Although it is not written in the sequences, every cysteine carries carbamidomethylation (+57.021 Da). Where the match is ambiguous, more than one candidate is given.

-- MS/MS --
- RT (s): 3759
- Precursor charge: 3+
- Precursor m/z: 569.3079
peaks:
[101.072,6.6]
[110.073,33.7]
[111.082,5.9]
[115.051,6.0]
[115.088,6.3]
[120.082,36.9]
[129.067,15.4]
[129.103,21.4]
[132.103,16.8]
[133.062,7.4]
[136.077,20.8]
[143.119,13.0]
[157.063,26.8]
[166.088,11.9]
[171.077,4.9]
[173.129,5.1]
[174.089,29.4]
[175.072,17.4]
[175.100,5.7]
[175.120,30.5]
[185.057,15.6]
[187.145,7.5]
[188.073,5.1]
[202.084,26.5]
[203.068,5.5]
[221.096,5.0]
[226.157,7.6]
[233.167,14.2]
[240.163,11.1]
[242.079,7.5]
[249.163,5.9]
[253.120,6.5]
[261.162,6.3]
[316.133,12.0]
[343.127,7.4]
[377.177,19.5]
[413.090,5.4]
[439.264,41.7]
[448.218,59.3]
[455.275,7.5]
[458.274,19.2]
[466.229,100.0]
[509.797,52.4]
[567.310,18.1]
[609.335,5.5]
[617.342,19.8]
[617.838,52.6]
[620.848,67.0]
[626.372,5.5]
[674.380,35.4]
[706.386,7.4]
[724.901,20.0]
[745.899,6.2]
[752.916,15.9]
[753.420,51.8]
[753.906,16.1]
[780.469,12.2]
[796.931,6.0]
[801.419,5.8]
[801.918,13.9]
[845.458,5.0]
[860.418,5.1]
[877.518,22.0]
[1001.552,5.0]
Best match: NSGTLTNGVRTFPSVR, highly likely, 90%
PTMs: none | Chemical formula: C72H120N24O24 | Calculated monoisotopic mass: 1704.8907 Da | Intensity explained: 24% | Bonds covered: 6 of 15 | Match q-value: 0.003 | Stretches of unproven order: N1-S2, G3-L5, T6-N7, G8-R10, T11-F12, P13-V15
Matched peaks: imm. F 120.082 | a2 174.089 | y1 175.120 | b2-NH3 185.057 | b2 202.084 | b3-NH3 242.079 | b4-NH3 343.127 | y4 458.274 | y9++ 509.797 | y11++ 617.342 | y6 706.386 | y14++ 752.916 | y7-NH3 845.458 | y9-NH3 1001.552

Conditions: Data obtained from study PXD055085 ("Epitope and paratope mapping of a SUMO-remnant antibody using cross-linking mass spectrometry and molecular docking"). Source organism: Oryctolagus sp. 'Rabbit_OD'. The sample: material: purified SUMO-remnant antibody; treatment: cross-linked with NQTGG peptide (DSS). Enzyme used for proteolysis: chymotrypsin.